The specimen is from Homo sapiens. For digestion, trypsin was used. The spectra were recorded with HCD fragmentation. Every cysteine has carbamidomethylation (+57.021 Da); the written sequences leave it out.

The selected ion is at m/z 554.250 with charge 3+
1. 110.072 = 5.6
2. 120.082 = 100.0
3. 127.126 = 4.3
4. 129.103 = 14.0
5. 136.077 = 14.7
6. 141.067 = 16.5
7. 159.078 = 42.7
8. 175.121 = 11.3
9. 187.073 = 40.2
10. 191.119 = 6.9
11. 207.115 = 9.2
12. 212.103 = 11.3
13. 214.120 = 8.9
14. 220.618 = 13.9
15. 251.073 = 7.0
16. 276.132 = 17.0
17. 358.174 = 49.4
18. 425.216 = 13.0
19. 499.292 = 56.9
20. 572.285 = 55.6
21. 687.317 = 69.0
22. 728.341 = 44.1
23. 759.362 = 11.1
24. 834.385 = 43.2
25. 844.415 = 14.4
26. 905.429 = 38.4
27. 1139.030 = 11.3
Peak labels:
imm(F) 120.082
y5 687.317
y4 572.285
y6 834.385
a2 159.078
b2 187.073
y7 905.429
imm(Y) 136.077
y3 425.216
internal PGG 212.103
y1 175.121
Assignment: GEPGGQ(+0.98)TQAFDFYSR - toss-up; else GEPGGQTQ(+0.98)AFDFYSR - toss-up
Source protein: Phenazine biosynthesis-like domain-containing protein (PBLD, P30039) | Location: 202-216 | Precursor neutral mass: 1659.728 Da